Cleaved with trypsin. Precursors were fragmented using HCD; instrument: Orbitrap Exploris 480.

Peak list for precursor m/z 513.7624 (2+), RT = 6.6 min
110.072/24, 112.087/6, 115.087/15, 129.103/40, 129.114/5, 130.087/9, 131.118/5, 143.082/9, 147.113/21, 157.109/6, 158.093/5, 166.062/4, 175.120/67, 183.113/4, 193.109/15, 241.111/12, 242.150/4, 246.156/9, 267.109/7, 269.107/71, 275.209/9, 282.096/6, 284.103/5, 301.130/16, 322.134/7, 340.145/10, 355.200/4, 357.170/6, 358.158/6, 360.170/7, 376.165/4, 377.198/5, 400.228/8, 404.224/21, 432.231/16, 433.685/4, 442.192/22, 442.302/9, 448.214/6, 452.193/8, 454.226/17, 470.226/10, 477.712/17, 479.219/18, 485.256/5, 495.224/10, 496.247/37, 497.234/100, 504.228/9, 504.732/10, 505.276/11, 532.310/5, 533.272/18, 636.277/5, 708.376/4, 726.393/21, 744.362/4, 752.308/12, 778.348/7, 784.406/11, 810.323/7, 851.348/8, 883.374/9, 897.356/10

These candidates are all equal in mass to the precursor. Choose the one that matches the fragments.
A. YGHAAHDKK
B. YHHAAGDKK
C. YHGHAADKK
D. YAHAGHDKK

Pick C, YHGHAADKK. b and y ions matched to peaks: 5 for A, 6 for B, 8 for C and 4 for D.

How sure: 99%
Labelled peaks:
ion	m/z
Imm-H	110.072
y(1)-H2O	129.103
y(1)-NH3	130.087
y(1)	147.113
y(2)	275.209
b(2)	301.130
b(3)-H2O	340.145
b(3)	358.158
y(8)++	432.231
y(5)	532.310
y(7)-H2O	708.376
y(7)	726.393
b(7)	752.308